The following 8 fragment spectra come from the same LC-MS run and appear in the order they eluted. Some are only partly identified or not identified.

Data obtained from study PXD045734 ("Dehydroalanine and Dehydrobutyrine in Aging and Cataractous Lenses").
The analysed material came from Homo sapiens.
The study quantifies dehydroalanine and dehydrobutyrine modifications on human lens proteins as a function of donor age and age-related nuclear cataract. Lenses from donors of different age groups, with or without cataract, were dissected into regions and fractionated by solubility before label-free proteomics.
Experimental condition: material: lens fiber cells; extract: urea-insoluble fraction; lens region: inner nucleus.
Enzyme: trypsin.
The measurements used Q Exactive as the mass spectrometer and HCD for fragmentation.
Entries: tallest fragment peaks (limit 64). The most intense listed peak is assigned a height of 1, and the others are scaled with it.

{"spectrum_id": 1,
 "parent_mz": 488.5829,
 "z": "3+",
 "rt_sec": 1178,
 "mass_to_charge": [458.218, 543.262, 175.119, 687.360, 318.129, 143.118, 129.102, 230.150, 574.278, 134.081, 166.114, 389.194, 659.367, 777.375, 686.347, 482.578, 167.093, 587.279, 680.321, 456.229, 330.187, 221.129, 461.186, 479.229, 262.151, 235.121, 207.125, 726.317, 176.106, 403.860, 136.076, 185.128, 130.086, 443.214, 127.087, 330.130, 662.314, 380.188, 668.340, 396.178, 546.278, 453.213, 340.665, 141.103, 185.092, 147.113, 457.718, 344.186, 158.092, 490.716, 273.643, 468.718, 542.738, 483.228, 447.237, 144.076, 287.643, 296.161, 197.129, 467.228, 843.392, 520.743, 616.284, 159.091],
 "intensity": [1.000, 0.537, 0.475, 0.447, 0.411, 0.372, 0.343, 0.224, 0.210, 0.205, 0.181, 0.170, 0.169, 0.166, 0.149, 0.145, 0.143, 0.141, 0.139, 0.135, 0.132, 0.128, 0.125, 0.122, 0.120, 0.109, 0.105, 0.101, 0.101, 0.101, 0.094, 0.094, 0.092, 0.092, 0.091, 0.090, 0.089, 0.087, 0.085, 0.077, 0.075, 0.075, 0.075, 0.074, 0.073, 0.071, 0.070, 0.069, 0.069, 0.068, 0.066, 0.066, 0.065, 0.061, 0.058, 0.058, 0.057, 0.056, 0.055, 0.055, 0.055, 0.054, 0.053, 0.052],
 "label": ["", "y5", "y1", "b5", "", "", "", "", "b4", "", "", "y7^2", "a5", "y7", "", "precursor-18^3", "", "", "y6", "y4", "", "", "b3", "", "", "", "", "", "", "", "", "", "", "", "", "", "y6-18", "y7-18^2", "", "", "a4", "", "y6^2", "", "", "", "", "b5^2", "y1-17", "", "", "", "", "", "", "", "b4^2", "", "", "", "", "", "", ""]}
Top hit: [Carbamidomethyl]-SC[Carbamidomethyl]RLIPHSGSHR - likely, 70%
Measured neutral mass: 1462.727 Da

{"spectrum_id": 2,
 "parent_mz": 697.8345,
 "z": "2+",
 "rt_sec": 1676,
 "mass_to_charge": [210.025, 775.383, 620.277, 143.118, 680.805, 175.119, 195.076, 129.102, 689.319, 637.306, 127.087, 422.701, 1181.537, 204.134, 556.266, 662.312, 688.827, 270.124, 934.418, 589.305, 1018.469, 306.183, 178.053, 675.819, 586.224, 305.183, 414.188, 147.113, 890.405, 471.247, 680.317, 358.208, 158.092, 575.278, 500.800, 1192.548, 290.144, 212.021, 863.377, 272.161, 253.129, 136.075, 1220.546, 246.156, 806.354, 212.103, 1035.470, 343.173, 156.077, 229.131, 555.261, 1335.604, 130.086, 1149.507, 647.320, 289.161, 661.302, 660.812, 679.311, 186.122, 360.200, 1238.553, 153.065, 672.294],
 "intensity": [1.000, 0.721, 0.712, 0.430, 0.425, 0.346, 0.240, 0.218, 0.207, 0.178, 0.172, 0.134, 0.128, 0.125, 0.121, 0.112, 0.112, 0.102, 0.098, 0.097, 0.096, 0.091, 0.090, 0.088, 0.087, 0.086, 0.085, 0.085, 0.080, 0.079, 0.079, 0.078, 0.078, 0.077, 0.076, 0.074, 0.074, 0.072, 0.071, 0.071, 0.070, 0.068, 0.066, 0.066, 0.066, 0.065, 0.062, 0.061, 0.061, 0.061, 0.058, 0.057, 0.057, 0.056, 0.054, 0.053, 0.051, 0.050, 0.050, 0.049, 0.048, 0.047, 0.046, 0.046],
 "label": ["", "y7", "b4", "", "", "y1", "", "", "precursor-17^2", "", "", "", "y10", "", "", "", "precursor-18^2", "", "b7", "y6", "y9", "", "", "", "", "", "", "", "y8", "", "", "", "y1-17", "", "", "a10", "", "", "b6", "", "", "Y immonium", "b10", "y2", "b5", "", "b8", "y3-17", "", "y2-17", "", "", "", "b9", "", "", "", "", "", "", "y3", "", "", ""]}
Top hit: [Carbamidomethyl]-RYQDWGATNAR - toss-up, 60%
Measured neutral mass: 1393.654 Da

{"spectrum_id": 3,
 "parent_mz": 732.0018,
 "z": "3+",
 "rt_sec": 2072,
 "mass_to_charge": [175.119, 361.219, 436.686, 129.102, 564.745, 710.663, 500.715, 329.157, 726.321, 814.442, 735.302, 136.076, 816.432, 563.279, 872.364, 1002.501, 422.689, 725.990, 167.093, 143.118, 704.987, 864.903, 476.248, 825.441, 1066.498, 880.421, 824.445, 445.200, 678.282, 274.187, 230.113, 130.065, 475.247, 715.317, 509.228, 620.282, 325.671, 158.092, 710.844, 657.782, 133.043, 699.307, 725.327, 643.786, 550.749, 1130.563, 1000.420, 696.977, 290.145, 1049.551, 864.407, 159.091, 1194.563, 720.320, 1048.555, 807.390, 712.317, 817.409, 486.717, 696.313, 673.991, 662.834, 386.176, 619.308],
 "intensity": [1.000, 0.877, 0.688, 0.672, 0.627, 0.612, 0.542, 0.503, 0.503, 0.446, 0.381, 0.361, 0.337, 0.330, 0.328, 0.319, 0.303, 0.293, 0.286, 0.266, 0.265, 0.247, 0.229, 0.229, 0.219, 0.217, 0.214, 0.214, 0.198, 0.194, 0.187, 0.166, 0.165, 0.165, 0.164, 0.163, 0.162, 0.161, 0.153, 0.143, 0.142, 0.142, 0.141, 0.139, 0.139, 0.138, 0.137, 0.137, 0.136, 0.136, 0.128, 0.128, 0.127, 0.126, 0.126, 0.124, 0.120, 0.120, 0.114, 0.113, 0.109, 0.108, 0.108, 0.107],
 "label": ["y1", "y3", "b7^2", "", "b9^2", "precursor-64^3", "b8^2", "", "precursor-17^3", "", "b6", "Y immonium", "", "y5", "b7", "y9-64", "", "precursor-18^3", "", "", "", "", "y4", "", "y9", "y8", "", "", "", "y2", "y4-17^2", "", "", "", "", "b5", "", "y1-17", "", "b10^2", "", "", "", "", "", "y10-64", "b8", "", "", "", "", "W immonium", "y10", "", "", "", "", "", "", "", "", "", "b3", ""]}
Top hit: [Carbamidomethyl]-RGDYADHQQWM[Oxidation]GLSDSVR - long shot, 35%; RGD[Carbamidomethyl]YADHQQWM[Oxidation]GLSDSVR - long shot, 15%; RGDYADH[Carbamidomethyl]QQWM[Oxidation]GLSDSVR - long shot, 10%; RGDYAD[Carbamidomethyl]HQQWM[Oxidation]GLSDSVR - long shot, 5%
Too few site-determining ions to place the modification firmly.
Measured neutral mass: 2192.984 Da

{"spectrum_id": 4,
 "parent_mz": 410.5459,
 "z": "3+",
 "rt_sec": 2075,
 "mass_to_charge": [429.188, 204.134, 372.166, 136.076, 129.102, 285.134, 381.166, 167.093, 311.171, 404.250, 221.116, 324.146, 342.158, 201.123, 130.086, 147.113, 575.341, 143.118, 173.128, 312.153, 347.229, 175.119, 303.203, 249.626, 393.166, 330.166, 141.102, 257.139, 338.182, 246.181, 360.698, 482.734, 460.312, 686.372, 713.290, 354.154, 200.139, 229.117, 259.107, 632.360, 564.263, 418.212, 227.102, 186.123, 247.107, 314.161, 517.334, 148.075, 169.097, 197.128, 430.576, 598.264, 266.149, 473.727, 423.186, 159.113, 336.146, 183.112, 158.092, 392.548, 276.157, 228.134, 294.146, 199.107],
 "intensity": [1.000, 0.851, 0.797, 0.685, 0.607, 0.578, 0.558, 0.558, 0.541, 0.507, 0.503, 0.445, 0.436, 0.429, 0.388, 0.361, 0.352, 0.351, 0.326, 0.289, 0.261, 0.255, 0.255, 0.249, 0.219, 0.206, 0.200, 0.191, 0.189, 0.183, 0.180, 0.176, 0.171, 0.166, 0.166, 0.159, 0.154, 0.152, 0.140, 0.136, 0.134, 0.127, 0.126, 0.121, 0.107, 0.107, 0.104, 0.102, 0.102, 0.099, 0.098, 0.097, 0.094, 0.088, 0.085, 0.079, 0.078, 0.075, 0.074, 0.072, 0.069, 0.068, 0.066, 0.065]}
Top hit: none found
Measured neutral mass: 1228.616 Da

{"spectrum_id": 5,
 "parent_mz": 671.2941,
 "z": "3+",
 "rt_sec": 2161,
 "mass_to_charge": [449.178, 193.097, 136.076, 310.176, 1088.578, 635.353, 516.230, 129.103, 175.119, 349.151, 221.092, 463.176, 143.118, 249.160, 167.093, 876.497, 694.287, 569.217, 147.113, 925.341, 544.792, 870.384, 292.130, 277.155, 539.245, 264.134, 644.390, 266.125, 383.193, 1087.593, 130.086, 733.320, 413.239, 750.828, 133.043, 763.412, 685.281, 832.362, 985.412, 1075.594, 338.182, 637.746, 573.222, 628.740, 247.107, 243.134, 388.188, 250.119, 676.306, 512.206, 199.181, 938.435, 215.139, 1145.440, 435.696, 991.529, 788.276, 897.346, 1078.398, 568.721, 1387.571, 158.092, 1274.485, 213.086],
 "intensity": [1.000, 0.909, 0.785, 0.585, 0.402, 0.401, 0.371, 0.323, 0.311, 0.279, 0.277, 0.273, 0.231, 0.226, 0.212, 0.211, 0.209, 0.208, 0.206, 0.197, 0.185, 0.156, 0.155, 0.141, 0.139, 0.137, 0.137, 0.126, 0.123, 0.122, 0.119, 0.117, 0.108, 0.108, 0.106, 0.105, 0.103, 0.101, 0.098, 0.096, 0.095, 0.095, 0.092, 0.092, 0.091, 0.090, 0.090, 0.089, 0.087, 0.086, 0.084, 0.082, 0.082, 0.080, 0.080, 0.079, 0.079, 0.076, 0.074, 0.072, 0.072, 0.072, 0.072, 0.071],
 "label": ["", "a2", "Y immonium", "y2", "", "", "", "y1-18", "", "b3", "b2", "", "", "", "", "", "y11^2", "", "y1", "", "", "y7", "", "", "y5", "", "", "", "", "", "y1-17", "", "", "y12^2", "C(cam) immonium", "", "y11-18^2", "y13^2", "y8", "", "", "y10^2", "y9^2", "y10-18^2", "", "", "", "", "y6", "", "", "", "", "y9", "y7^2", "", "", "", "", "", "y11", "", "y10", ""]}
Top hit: GYQYILEC[Carbamidomethyl]DH[Carbamidomethyl]HGGDYK - toss-up, 50%; GYQYILEC[Carbamidomethyl]DHH[Carbamidomethyl]GGDYK - long shot, 25%
Too few site-determining ions to place the modification firmly.
Measured neutral mass: 2010.860 Da

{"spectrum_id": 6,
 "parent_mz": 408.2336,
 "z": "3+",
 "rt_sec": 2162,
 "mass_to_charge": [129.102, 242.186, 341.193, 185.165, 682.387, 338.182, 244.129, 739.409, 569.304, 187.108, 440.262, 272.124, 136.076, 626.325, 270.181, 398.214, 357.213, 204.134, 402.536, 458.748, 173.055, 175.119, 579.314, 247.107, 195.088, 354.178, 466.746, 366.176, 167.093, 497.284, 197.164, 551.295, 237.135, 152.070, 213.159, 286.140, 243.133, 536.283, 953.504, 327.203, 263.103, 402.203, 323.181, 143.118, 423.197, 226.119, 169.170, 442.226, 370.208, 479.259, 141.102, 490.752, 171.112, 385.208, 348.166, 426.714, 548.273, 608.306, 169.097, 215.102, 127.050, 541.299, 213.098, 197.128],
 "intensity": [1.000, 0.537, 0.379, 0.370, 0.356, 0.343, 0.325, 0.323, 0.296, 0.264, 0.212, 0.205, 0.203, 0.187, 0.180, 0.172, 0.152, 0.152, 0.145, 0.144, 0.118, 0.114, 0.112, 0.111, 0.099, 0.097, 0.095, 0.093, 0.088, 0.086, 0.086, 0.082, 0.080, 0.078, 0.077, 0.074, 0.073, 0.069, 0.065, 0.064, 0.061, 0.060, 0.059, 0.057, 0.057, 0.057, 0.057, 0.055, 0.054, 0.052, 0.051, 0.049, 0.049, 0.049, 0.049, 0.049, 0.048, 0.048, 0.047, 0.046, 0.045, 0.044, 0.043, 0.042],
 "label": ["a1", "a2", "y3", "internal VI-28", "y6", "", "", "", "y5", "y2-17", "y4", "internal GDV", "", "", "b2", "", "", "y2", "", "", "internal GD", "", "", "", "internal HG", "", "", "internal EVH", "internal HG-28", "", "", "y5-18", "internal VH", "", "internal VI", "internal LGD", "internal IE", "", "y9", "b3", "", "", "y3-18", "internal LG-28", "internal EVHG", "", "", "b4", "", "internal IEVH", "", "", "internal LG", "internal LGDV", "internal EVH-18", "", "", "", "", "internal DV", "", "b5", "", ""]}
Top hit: [Carbamidomethyl]-VLGDVIEVHGK - likely, 70%
Measured neutral mass: 1221.679 Da

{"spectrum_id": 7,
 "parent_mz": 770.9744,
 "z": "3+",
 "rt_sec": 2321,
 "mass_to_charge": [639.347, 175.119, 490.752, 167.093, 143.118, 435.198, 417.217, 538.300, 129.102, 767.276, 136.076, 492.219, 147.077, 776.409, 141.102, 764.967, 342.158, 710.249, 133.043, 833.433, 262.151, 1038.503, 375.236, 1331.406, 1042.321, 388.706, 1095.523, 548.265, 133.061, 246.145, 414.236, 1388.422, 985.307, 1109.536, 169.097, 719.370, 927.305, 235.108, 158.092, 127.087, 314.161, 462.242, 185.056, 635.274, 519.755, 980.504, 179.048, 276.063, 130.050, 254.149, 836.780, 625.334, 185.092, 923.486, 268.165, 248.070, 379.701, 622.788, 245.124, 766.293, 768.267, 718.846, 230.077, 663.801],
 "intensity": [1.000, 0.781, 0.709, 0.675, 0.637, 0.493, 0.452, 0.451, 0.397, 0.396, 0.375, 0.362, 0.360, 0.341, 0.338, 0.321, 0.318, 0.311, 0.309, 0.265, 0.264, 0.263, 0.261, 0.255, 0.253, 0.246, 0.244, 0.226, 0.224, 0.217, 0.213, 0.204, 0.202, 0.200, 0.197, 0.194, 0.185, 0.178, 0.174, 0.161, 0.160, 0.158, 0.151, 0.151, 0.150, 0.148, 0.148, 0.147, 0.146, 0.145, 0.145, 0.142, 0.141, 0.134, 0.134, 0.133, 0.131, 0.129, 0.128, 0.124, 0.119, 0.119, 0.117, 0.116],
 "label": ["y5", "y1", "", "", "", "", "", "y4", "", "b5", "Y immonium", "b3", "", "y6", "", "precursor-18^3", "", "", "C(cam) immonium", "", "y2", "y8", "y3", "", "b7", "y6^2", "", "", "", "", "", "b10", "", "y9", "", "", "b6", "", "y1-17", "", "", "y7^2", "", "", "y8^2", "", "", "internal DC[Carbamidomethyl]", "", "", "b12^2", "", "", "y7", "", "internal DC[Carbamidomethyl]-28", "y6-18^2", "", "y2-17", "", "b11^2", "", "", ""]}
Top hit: [Carbamidomethyl]-RYDC[Carbamidomethyl]DC[Carbamidomethyl]DC[Carbamidomethyl]ADFHTYLSR - toss-up, 60%; RYDC[Carbamidomethyl]D[Carbamidomethyl]C[Carbamidomethyl]DC[Carbamidomethyl]ADFHTYLSR - long shot, 5%; RYD[Carbamidomethyl]C[Carbamidomethyl]DC[Carbamidomethyl]DC[Carbamidomethyl]ADFHTYLSR - long shot, 5%
Too few site-determining ions to place the modification firmly.
Measured neutral mass: 2309.901 Da

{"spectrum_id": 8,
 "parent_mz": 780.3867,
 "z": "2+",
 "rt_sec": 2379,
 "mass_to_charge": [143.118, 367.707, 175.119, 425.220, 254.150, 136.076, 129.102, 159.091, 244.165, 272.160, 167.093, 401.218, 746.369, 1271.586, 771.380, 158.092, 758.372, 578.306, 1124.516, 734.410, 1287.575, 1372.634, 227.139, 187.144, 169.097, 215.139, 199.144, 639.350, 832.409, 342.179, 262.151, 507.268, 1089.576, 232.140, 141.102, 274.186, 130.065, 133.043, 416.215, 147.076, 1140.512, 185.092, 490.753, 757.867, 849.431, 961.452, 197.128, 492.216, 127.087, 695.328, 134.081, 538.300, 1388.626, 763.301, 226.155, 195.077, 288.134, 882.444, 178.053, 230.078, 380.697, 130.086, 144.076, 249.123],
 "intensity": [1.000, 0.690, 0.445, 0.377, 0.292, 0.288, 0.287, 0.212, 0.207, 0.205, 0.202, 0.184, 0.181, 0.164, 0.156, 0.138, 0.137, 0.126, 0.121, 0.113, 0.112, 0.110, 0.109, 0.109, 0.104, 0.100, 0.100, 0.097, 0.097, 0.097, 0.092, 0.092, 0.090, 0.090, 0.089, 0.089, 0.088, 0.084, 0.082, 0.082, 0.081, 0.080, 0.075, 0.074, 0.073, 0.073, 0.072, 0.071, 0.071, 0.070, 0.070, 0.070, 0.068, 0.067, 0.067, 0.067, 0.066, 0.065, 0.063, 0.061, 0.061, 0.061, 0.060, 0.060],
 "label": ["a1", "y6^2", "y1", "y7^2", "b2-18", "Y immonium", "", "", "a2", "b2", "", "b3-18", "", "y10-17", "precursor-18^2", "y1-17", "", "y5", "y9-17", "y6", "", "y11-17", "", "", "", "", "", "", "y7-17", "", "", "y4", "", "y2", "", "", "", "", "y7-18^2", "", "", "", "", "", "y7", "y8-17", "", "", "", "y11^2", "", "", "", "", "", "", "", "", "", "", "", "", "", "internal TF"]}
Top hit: [Carbamidomethyl]-ITFYEDRAFQGR - very likely, 90%
Measured neutral mass: 1558.759 Da